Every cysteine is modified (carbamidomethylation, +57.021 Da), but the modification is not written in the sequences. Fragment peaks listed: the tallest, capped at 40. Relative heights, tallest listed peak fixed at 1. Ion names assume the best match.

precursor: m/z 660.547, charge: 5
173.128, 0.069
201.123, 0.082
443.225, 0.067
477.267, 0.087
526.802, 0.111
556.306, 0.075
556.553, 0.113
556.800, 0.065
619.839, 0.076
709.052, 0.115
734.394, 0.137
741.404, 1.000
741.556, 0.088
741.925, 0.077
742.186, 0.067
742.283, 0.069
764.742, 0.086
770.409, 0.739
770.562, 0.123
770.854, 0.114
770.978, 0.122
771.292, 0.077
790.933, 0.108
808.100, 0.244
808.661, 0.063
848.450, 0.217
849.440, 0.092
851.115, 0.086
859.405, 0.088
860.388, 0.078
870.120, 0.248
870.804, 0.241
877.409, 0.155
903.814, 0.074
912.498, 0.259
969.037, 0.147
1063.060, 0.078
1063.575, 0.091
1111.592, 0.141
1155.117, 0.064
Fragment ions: 741.404 -> y20³⁺; 770.409 -> y21³⁺; 912.498 -> y16²⁺; 870.120 -> y24³⁺; 808.100 -> y22³⁺; 848.450 -> y15²⁺; 877.409 -> b9; 969.037 -> y17²⁺; 1111.592 -> y20²⁺; 734.394 -> y13²⁺; 709.052 -> y19³⁺; 526.802 -> y9²⁺; 790.933 -> y14²⁺; 859.405 -> b9-H2O; 477.267 -> y8²⁺; 851.115 -> y23³⁺; 201.123 -> b2; 860.388 -> b9-NH3; 1063.060 -> y19²⁺; 619.839 -> y10²⁺; 903.814 -> y25³⁺; 173.128 -> a2; 443.225 -> b5; 1155.117 -> y21²⁺
ID: VTNGAFTGEISPGMIKDLGATWVVLGHSERR [0.99]
Mods: none | Molecular formula: C145H232N42O44S | Monoisotopic mass: 3297.6928 Da | Share of listed intensity explained: 74% | Cleavages seen: 17 of 30 | Protein: Triosephosphate isomerase (Tpi1, P17751) | Organism: Mus musculus | Order not shown by the fragments: V1-T2, N3-A5, G13-M14, G19-T21, V24-R31

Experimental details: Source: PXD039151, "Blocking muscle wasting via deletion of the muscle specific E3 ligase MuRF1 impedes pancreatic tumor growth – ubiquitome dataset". Organism of origin: Mus musculus. The proteins were cleaved with trypsin. Measured on Orbitrap Fusion Lumos (HCD).